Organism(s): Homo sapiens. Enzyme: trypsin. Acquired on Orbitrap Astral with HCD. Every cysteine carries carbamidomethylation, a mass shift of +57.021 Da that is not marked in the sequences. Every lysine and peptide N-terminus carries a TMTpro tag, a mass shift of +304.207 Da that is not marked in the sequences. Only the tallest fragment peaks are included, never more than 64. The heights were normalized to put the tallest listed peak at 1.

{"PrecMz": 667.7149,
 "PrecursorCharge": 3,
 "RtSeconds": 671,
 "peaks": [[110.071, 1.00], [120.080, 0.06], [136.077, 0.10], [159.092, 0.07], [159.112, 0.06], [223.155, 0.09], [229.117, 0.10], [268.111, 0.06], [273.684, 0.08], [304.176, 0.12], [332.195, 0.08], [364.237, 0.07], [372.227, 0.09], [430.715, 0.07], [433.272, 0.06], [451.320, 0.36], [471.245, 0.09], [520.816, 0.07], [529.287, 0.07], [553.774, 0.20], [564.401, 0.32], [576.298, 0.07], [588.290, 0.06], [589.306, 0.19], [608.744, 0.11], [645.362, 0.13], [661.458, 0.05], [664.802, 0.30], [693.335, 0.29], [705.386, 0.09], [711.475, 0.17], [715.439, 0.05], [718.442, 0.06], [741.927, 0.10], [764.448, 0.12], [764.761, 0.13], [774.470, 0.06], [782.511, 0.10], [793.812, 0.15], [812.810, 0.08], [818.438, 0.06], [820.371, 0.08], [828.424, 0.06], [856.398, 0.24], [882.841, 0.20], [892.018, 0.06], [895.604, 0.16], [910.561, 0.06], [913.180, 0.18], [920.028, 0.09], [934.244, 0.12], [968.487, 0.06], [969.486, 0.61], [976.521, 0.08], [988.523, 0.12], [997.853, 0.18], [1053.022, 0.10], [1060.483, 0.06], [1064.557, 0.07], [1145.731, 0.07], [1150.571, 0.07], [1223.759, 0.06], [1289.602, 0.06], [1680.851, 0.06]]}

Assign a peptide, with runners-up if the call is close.
DSADYIHLAFLK
Match confidence: firm, 99%

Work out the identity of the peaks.
m/z 451.320: y1
m/z 564.401: y2
m/z 711.475: y3
m/z 782.511: y4
m/z 895.604: y5
m/z 1145.731: y7
m/z 693.335: b4
m/z 856.398: b5
m/z 969.486: b6
m/z 553.774: b7^2+
m/z 332.195: int LAF
m/z 110.071: Imm-H
m/z 120.080: Imm-F
m/z 136.077: Imm-Y

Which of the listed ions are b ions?
b4, b5, b6 and b7.